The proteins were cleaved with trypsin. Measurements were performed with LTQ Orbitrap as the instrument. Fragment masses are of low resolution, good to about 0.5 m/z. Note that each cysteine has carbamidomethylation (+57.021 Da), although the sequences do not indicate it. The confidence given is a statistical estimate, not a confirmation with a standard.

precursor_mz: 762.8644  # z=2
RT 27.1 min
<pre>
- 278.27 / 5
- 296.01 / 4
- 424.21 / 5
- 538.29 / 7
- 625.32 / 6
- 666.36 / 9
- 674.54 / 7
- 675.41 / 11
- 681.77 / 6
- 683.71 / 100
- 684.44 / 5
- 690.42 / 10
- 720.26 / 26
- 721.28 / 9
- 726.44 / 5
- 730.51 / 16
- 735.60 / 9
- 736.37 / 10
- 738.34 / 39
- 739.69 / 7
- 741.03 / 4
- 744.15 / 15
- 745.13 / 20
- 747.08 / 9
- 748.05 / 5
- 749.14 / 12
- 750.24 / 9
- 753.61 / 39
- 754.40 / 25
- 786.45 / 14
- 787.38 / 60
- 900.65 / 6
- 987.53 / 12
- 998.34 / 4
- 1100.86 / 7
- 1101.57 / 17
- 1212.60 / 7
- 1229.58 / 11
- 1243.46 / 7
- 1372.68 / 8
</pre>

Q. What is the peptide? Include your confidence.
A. SAHQNSLPYNMEK(+6.02) - almost certain

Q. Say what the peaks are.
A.
278.27: b(3)-H2O
424.21: b(4)
538.29: b(5)
625.32: b(6)
683.71: y(11)++
690.42: y(5)
720.26: b(7)-H2O
721.28: b(7)-H2O iso1
738.34: b(7)
753.61: p-H2O++
787.38: y(6)
900.65: y(7)
987.53: y(8)
1101.57: y(9)
1212.60: y(10)-NH3
1229.58: y(10)
1243.46: b(11)
1372.68: b(12)

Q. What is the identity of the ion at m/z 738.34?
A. The identity of the m/z 738.34 peak is b(7): the first 7 residues (SAHQNSL), charge 1+.

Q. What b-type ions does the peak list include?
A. b4, b5, b6, b7, b11 and b12.

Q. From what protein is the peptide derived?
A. Transport and Golgi organization protein 1 homolog (Mia3, Q8BI84), residues 942 to 954.

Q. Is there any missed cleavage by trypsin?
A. No site was missed.